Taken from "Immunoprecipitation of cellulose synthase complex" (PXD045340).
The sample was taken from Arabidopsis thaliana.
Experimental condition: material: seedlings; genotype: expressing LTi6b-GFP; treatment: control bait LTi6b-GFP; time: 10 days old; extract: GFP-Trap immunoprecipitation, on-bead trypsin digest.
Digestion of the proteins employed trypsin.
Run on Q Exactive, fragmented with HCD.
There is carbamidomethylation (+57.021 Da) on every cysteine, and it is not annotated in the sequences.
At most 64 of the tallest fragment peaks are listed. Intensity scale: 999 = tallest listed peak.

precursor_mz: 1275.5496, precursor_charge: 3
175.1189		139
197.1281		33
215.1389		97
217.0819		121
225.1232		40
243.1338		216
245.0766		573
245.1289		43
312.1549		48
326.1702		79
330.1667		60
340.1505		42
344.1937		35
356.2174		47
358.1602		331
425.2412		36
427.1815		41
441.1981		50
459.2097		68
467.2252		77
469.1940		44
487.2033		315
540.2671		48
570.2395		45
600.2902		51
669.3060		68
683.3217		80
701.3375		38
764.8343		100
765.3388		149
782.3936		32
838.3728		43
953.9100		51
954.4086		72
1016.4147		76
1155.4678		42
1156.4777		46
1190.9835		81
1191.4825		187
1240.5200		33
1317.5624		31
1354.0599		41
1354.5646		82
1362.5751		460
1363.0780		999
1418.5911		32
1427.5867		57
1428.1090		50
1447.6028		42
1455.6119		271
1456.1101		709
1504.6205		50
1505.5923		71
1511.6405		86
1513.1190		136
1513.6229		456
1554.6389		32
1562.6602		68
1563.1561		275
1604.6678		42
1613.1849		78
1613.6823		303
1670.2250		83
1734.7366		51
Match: DEIELTVDGEPFVACNECAFPVCRPCYEYER (0.99)
Modified residues: only the fixed ones | Formula: C164H242N42O56S4 | Theoretical neutral mass: 3823.6263 Da | Share of listed intensity explained: 82% | Bond coverage: 17 of 30 | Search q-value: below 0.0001 | Measured neutral mass: 3823.627 Da | Residues the ladder does not order: D1-E2, G9-E10, P11-F12, C15-E17, C18-A19, P21-R24, P25-E28, Y29-E30
Peaks accounted for: 175.1189 -> y1; 197.1281 -> int PV; 215.1389 -> int LT; 217.0819 -> a2; 225.1232 -> int EI-H2O; 243.1338 -> int EI; 245.0766 -> b2; 245.1289 -> int PF; 330.1667 -> a3; 340.1505 -> b3-H2O; 356.2174 -> int IEL; 358.1602 -> b3; 459.2097 -> a4; 467.2252 -> y3; 469.1940 -> b4-H2O; 487.2033 -> b4; 600.2902 -> b5; 683.3217 -> b6-H2O; 701.3375 -> b6; 764.8343 -> y11++; 765.3388 -> y11++ M+1; 782.3936 -> b7-H2O; 838.3728 -> y12++; 953.9100 -> y14++; 954.4086 -> y14++ M+1; 1016.4147 -> y7; 1155.4678 -> y17++; 1190.9835 -> y18++; 1191.4825 -> y18++ M+1; 1240.5200 -> y19++; 1354.0599 -> y21-NH3++; 1354.5646 -> y21-NH3++ M+1; 1362.5751 -> y21++; 1363.0780 -> y21++ M+1; 1418.5911 -> y22-NH3++; 1455.6119 -> y23++; 1456.1101 -> y23++ M+1; 1504.6205 -> y24-NH3++; 1511.6405 -> y11-NH3; 1513.1190 -> y24++; 1513.6229 -> y24++ M+1; 1562.6602 -> y25++; 1604.6678 -> y26-NH3++; 1613.1849 -> y26++